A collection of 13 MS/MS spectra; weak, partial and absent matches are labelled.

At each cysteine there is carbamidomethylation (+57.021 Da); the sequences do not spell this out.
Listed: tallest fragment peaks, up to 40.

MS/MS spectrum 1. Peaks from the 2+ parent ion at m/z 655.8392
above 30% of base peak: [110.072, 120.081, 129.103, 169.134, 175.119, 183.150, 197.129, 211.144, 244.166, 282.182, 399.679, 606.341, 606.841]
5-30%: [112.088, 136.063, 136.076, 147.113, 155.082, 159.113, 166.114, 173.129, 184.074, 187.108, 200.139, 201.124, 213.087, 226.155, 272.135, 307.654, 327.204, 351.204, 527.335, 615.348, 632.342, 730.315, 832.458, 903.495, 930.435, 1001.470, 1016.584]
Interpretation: VPLASIFSAT[+79.9663]PK
Match confidence: very likely
Also possible: VPLASIFS[+79.9663]ATPK - long shot
Precursor error: -3.4 ppm
Neutral mass: 1309.664 Da
Annotated peaks for the first candidate: imm F at 120.08, y1-18 at 129.10, y1 at 147.11, a2 at 169.13, b2 at 197.13, y2-18 at 226.16, y2 at 244.17, internal PLA at 282.18, y3-98 at 327.20, y6-98 at 632.34, y6 at 730.32, y8-98 at 832.46, y9-98 at 903.50, y8 at 930.44, y9 at 1001.47, y10-98 at 1016.58

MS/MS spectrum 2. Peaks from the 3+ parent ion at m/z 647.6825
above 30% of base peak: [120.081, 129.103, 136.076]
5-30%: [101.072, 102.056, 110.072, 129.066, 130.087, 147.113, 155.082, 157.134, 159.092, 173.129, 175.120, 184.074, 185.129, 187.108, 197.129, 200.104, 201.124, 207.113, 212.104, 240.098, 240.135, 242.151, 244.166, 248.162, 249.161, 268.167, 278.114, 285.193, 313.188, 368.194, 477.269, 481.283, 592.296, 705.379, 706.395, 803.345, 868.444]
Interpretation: AGALLASVLYNYIDTQTK
Match confidence: near certain
Precursor error: +0.1 ppm
Neutral mass: 1940.026 Da
Annotated peaks: a2 at 101.07, b2 at 129.07, y1-18 at 129.10, y1-17 at 130.09, imm Y at 136.08, y1 at 147.11, internal AL-28 at 157.13, internal AL at 185.13, internal SV at 187.11, b3 at 200.10, internal GAL at 242.15, y2 at 248.16, internal YN at 278.11, a4 at 285.19, b4 at 313.19, y4 at 477.27, y5 at 592.30, y6 at 705.38, y7 at 868.44

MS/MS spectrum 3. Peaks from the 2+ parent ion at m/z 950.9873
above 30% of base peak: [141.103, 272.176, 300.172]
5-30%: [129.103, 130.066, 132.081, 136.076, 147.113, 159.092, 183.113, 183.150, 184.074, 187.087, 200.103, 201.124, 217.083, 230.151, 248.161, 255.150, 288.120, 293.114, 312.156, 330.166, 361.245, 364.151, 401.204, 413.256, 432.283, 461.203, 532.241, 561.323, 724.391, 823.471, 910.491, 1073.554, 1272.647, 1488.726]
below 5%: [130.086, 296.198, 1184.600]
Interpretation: LWLSEAQYSVYEALTK
Match confidence: near certain
Precursor error: -0.9 ppm
Neutral mass: 1899.960 Da
Annotated peaks: y1-18 at 129.10, y1-17 at 130.09, imm Y at 136.08, y1 at 147.11, imm W at 159.09, internal LS-18 at 183.11, internal AQ at 200.10, internal LS at 201.12, internal SE at 217.08, y2-18 at 230.15, y2 at 248.16, a2 at 272.18, internal SEA at 288.12, internal YE at 293.11, b2 at 300.17, internal LSE-18 at 312.16, internal LSE at 330.17, y3 at 361.25, internal YEA at 364.15, internal LSEA at 401.20, b3 at 413.26, y4 at 432.28, y5 at 561.32, y6 at 724.39, y8 at 910.49, y9 at 1073.55, y11 at 1272.65, y13 at 1488.73

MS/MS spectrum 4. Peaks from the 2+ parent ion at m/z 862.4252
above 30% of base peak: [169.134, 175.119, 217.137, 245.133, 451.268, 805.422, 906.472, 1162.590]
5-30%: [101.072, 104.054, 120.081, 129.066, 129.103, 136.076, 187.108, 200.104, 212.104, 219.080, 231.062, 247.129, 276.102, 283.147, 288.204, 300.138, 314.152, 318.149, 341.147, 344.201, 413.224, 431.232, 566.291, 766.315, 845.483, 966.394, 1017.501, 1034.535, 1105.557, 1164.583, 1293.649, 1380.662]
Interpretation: IMVSMGAQTPAADYLR
Match confidence: near certain
Precursor error: -4.3 ppm
Neutral mass: 1722.836 Da
Annotated peaks: imm Q at 101.07, imm M at 104.05, internal GA at 129.07, imm Y at 136.08, y1 at 175.12, internal VS at 187.11, internal AQ at 200.10, a2 at 217.14, internal SM at 219.08, b2 at 245.13, internal SMG at 276.10, y2 at 288.20, internal MVS-18 at 300.14, internal MVS at 318.15, b3 at 344.20, b4-18 at 413.22, b4 at 431.23, y3 at 451.27, y4 at 566.29, y7 at 805.42, y8 at 906.47, y9-17 at 1017.50, y9 at 1034.54, y10 at 1105.56, y11 at 1162.59, y13 at 1380.66

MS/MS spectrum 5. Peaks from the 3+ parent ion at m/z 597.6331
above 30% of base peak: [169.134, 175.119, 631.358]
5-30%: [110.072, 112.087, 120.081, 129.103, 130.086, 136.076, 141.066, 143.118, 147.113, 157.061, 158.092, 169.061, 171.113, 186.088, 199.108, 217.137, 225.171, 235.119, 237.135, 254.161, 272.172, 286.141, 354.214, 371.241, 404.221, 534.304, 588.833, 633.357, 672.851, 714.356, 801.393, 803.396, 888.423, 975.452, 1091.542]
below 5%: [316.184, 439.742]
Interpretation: ANSSSPRPTFDPYPVR
Match confidence: very likely
Precursor error: +1.5 ppm
Neutral mass: 1789.877 Da
Annotated peaks: imm R-17 at 112.09, imm F at 120.08, imm Y at 136.08, a2 at 158.09, b2-17 at 169.06, internal PT-28 at 171.11, y1 at 175.12, b2 at 186.09, internal PT at 199.11, internal PR at 254.16, y5^2+ at 316.18, y3-17 at 354.21, y3 at 371.24, y4 at 534.30, y5 at 631.36, y11^2+ at 672.85, internal PRPTFD at 714.36, y14^2+ at 803.40, y9 at 1091.54

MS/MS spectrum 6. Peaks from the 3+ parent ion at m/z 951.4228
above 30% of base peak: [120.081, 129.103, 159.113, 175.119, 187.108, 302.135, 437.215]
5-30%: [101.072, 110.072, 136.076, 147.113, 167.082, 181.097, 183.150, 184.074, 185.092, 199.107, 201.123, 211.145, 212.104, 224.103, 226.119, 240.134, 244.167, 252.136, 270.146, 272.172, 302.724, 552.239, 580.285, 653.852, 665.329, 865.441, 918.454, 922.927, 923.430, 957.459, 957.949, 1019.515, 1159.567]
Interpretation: SVDLPS[+79.9663]SATSVTSPSVAS[+79.9663]PGSILDFDR
Match confidence: long shot
Also possible: SVDLPSSATSVTS[+79.9663]PSVAS[+79.9663]PGSILDFDR - long shot; SVDLPSS[+79.9663]ATSVTSPSVAS[+79.9663]PGSILDFDR - long shot; SVDLPSSATS[+79.9663]VTSPSVAS[+79.9663]PGSILDFDR - long shot
Neutral mass: 2851.247 Da
Annotated peaks for the first candidate: imm F at 120.08, a2 at 159.11, internal SP-18 at 167.08, y1 at 175.12, internal LP-28 at 183.15, internal SP at 185.09, b2 at 187.11, internal VT at 201.12, internal LP at 211.15, b3 at 302.14, y3 at 437.22, y4 at 552.24, y11-98^2+ at 580.29, y5 at 665.33, y7 at 865.44, y18^2+ at 957.95, y9 at 1019.52, y11-98 at 1159.57

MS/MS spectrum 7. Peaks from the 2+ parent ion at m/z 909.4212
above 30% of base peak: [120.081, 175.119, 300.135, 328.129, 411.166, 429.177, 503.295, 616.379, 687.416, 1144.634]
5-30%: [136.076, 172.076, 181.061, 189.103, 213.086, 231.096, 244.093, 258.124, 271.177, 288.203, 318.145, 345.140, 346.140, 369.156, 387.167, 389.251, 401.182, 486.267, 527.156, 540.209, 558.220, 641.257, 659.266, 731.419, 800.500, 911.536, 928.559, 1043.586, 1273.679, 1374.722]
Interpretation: [+42.0106]-SS[+79.9663]FTETDQLAINTIR
Match confidence: likely
Also possible: [+42.0106]-S[+79.9663]SFTETDQLAINTIR - long shot
Neutral mass: 1816.828 Da
Annotated peaks for the first candidate: imm F at 120.08, y1 at 175.12, internal TE-18 at 213.09, internal TE at 231.10, internal DQ at 244.09, y2-17 at 271.18, y2 at 288.20, internal TDQ at 345.14, b3-98 at 346.14, y3 at 389.25, y4-17 at 486.27, y4 at 503.30, b4-18 at 527.16, y5 at 616.38, y6 at 687.42, y7 at 800.50, y8-17 at 911.54, y8 at 928.56, y9 at 1043.59, y10 at 1144.63, y11 at 1273.68, y12 at 1374.72

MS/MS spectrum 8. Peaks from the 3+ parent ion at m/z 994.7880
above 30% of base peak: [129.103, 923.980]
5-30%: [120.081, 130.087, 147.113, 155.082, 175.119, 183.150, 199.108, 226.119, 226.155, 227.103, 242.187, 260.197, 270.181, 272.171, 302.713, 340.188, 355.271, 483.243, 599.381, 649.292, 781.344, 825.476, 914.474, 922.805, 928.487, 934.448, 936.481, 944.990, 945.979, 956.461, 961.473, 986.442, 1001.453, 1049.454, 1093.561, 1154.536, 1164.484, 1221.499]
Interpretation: SFREEGVEDDGPKDVTGTS[+79.9663]APEPEILK
Match confidence: toss-up
Also possible: SFREEGVEDDGPKDVTGT[+79.9663]SAPEPEILK - long shot; SFREEGVEDDGPKDVT[+79.9663]GTSAPEPEILK - long shot
Neutral mass: 2981.342 Da
Annotated peaks for the first candidate: imm F at 120.08, y1-18 at 129.10, y1-17 at 130.09, y1 at 147.11, y2-18 at 242.19, y2 at 260.20, internal PEI at 340.19, y3-18 at 355.27, y5 at 599.38, b5 at 649.29, b14^2+ at 781.34, y7 at 825.48, b9 at 1049.45, b10 at 1164.48, b11 at 1221.50

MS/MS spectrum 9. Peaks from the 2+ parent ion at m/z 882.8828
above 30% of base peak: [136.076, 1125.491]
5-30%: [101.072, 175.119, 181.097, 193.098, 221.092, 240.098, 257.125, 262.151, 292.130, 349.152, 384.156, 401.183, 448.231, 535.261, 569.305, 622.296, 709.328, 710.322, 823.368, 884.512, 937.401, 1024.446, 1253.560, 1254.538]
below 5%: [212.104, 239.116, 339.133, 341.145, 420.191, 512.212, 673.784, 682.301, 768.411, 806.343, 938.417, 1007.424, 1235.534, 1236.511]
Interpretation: YGYQQTSNNSSSWSR
Match confidence: near certain
Precursor error: +0.6 ppm
Neutral mass: 1763.751 Da
Annotated peaks: imm Q at 101.07, imm Y at 136.08, y1 at 175.12, a2 at 193.10, b2 at 221.09, internal QQ at 257.13, y2 at 262.15, internal YQ at 292.13, internal GYQ at 349.15, b3 at 384.16, internal YQQ at 420.19, y3 at 448.23, b4 at 512.21, y4 at 535.26, y5 at 622.30, y12-18^2+ at 682.30, y6 at 709.33, y7-17 at 806.34, y7 at 823.37, y9-17 at 1007.42, y9 at 1024.45, y10 at 1125.49, y11-18 at 1235.53, y11-17 at 1236.51, y11 at 1253.56

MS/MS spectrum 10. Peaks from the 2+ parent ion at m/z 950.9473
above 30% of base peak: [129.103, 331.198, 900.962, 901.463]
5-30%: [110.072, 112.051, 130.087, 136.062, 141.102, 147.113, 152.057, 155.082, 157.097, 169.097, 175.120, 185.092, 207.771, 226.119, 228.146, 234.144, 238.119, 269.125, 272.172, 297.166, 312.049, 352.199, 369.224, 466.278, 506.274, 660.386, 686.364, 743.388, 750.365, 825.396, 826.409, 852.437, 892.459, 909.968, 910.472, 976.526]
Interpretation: TTFRPAS[+79.9663]PEMVSSVPSK
Match confidence: likely
Also possible: TTFRPASPEMVS[+79.9663]SVPSK - long shot; TTFRPASPEMVSS[+79.9663]VPSK - long shot
Neutral mass: 1899.880 Da
Annotated peaks for the first candidate: y1-18 at 129.10, y1-17 at 130.09, y1 at 147.11, b2-18 at 185.09, y2 at 234.14, y3 at 331.20, b4 at 506.27, y7-17 at 686.36, b7-98 at 743.39

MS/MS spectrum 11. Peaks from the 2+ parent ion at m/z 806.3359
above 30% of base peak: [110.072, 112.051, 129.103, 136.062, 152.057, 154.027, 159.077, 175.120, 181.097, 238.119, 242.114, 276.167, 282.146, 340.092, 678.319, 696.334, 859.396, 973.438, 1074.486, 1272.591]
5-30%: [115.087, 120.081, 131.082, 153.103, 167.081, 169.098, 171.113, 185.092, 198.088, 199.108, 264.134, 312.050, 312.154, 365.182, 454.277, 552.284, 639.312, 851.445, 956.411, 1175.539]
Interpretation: SAT[+79.9663]PTTNYGSFETR
Match confidence: near certain
Precursor error: -2.6 ppm
Neutral mass: 1610.657 Da
Annotated peaks: imm F at 120.08, a2 at 131.08, b2 at 159.08, internal PT-28 at 171.11, y1 at 175.12, internal PT-18 at 181.10, internal PT at 199.11, b3-98 at 242.11, y2 at 276.17, b3 at 340.09, y4 at 552.28, y5 at 639.31, y6-18 at 678.32, y6 at 696.33, y7 at 859.40, y8-17 at 956.41, y8 at 973.44, y9 at 1074.49, y10 at 1175.54, y11 at 1272.59

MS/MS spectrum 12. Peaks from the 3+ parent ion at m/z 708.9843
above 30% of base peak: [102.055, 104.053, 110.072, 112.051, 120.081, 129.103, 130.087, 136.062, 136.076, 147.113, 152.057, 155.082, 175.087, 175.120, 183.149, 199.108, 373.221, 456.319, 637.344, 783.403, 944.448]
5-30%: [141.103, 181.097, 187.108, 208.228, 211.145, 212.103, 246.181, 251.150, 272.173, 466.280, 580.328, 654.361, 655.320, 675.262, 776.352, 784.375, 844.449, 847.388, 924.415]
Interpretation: HLGFAEEAS[+79.9663]MGAATPTTPTR
Match confidence: very likely
Precursor error: -1.7 ppm
Neutral mass: 2123.931 Da
Annotated peaks: imm E at 102.06, imm M at 104.05, imm H at 110.07, imm F at 120.08, y1 at 175.12, b2 at 251.15, y3 at 373.22, y6-18 at 654.36, b6 at 655.32, b7 at 784.38, y8 at 844.45, b9-98 at 924.42

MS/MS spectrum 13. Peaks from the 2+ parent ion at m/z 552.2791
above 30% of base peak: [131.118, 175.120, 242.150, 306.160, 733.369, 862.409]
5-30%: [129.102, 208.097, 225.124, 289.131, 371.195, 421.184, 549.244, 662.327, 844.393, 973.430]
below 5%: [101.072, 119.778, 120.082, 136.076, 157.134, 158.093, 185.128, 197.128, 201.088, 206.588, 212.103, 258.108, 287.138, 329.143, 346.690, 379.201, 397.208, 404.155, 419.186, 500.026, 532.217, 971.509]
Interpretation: LQEAIQDMR
Match confidence: near certain
Precursor error: -0.4 ppm
Neutral mass: 1102.544 Da
Annotated peaks: imm Q at 101.07, internal AI-28 at 157.13, y1-17 at 158.09, y1 at 175.12, internal AI at 185.13, internal EA at 201.09, b2-17 at 225.12, b2 at 242.15, internal QE at 258.11, y2-17 at 289.13, y2 at 306.16, internal QEA at 329.14, b3 at 371.20, y3-17 at 404.16, y3 at 421.18, y4-17 at 532.22, y4 at 549.24, y5 at 662.33, y6 at 733.37, y7-18 at 844.39, y7 at 862.41, y8-17 at 973.43

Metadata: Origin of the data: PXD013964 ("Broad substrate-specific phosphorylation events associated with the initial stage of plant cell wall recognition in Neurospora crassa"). The sample was obtained from Neurospora crassa. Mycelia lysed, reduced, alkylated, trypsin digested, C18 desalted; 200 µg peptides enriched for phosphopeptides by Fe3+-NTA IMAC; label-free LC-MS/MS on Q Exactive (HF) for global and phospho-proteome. Peptides were generated by digestion with trypsin.